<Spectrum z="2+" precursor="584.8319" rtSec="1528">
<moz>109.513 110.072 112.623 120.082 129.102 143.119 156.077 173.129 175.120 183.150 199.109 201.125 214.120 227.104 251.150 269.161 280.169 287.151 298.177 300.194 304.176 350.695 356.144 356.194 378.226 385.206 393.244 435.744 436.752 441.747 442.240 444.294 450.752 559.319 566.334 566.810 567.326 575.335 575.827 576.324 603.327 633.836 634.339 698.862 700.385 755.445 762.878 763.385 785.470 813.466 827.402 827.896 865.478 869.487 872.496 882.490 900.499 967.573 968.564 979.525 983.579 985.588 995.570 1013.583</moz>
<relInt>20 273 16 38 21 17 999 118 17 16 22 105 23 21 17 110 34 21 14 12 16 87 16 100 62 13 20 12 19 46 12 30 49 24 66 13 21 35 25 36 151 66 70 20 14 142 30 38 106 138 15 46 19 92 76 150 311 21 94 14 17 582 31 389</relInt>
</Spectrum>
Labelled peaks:
| m/z | ion |
|---|---|
| 156.077 | y1 |
| 269.161 | y2 |
| 356.194 | y3 |
| 566.334 | y5 |
| 865.478 | y8 |
| 304.176 | b2 |
| 603.327 | b5 |
| 700.385 | b6 |
| 350.695 | b6++ |
| 813.466 | b7 |
| 900.499 | b8 |
| 450.752 | b8++ |
| 1013.583 | b9 |
| 251.150 | y2-H2O |
| 287.151 | b2-NH3 |
| 882.490 | b8-H2O |
| 441.747 | b8-H2O++ |
| 442.240 | b8-NH3++ |
| 995.570 | b9-H2O |
| 575.335 | a5 |
| 785.470 | a7 |
| 985.588 | a9 |
| 575.827 | prec-H2O++ |
| 173.129 | IS-CO internal |
| 201.125 | IS internal |
| 280.169 | PIS-H2O internal |
| 298.177 | PIS internal |
| 110.072 | immonium H |
| 120.082 | immonium F |
Leading candidate: FREGLPISIH (0.99)
Mods: none | Theoretical neutral mass: 1167.6400 Da | Bonds covered: 6 of 9 | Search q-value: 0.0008 | Measured neutral mass: 1167.649 Da | Cleavage: one end was not made by the enzyme | Order taken from the database: F1-R2, E3-L5

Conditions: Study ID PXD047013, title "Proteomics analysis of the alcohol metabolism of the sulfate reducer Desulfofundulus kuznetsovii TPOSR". Species of origin: Desulfofundulus sp. TPOSR. Sample details: strain: TPOSR (DSM 110707); genome: GCF_011393055.1; material: cells; treatment: methanol (20 mM) as electron donor; time: mid-exponential phase. enzyme=trypsin. Spectra from Orbitrap Exploris 480, fragmentation method HCD.